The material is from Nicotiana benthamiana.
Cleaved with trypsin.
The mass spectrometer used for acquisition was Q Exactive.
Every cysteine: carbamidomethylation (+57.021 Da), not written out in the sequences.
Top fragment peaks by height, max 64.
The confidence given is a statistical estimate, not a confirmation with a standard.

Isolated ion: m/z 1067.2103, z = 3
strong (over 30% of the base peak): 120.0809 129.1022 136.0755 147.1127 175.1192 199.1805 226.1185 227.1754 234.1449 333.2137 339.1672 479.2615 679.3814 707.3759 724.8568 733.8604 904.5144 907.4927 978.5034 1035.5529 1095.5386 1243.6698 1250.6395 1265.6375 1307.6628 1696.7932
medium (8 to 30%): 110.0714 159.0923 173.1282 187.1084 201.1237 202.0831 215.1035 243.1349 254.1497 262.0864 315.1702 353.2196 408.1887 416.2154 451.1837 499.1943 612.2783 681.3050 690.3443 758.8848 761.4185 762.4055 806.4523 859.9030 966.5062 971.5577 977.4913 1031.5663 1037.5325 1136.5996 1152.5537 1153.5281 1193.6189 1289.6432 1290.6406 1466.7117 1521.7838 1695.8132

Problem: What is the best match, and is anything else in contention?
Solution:
* ILEDYKGFEGLNSIVDVGGGTGATVNM(ox)IVSK - 0.99

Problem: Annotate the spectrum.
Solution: 120.0809 immonium F, 129.1022 y1-H2O, 136.0755 immonium Y, 147.1127 y1, 173.1282 internal-SI-CO, 187.1084 internal-VS, 199.1805 a2, 201.1237 internal-SI, 202.0831 internal-NS, 215.1035 internal-VD, 227.1754 b2, 234.1449 y2, 243.1349 internal-LE, 262.0864 internal-NM(ox), 333.2137 y3, 690.3443 b12^2, 707.3759 y6, 724.8568 b13-H2O^2, 733.8604 b13^2, 762.4055 b6, 806.4523 y7, 907.4927 y8, 966.5062 b8, 971.5577 y10-CH4SO, 1035.5529 y10, 1095.5386 b9, 1136.5996 y11, 1152.5537 b10, 1193.6189 y12, 1243.6698 y14-CH4SO, 1250.6395 y13, 1265.6375 b11, 1289.6432 y14-H2O, 1290.6406 y14-NH3, 1307.6628 y14, 1466.7117 b13

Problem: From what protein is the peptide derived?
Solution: Caffeic acid 3-O-methyltransferase (LOC104210365, A0A1U7UN20, Nicotiana sylvestris), residues 191 to 221; it is shared, with other genes numbering 3.

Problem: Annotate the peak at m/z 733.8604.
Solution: The ion at m/z 733.8604 is b13^2, corresponding to the first 13 residues (ILEDYKGFEGLNS), charge 2+.

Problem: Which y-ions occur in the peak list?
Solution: y1, y2, y3, y6, y7, y8, y10, y11, y12, y13 and y14.

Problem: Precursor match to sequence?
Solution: We calculate m/z 1067.2112, so the error is -0.9 ppm.